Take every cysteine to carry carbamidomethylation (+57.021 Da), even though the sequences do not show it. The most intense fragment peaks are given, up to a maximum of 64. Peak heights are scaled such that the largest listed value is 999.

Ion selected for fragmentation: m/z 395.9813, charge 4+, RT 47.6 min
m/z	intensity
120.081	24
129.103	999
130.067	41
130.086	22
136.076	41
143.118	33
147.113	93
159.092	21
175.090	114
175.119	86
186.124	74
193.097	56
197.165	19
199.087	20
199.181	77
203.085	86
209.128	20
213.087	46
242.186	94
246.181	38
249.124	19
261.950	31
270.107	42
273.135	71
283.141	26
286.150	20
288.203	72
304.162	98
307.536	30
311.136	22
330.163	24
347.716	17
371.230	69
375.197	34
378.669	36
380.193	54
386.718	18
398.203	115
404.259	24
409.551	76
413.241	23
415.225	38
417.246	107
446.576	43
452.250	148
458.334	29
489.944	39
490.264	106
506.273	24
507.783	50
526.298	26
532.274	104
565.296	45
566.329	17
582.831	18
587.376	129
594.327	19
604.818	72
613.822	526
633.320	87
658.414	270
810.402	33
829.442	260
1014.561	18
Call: IIKPDGKPVTDLER
Chance of being right: 99%
Modifications: none
Chemical formula: C70H121N19O22
Monoisotopic mass: 1579.8934 Da
Share of listed intensity explained: 40%
Bond coverage: 11 of 13
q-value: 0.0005
Protein match: 40S ribosomal protein S7 (rps-7, C8CLU7)
Protein positions: 8-21
Order taken from the database: G6-K7, P8-V9
Assigned peaks: [(175.119, "y1"), (199.181, "a2"), (209.128, "y3++"), (270.107, "internal PDG"), (286.150, "y2-H2O"), (304.162, "y2"), (398.203, "internal KPDG"), (409.551, "y11+++"), (415.225, "y7++"), (417.246, "y3"), (452.250, "y12+++"), (489.944, "y13+++"), (507.783, "y9++"), (532.274, "y4"), (565.296, "y10++"), (582.831, "b11++"), (594.327, "internal PDGKPV"), (604.818, "y11-H2O++"), (613.822, "y11++"), (633.320, "y5"), (829.442, "y7"), (1014.561, "y9")]

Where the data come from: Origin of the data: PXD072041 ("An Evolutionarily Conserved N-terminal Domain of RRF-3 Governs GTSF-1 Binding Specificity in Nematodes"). Species in the dataset: Caenorhabditis briggsae and Pristionchus pacificus. Sample conditions: material: whole animals (gravid adults); genotype: wild type; treatment: IgG control (rabbit IgG); time: adult; extract: immunoprecipitation. The proteins underwent trypsin digestion. Fragmentation: HCD; instrument: Q Exactive Plus.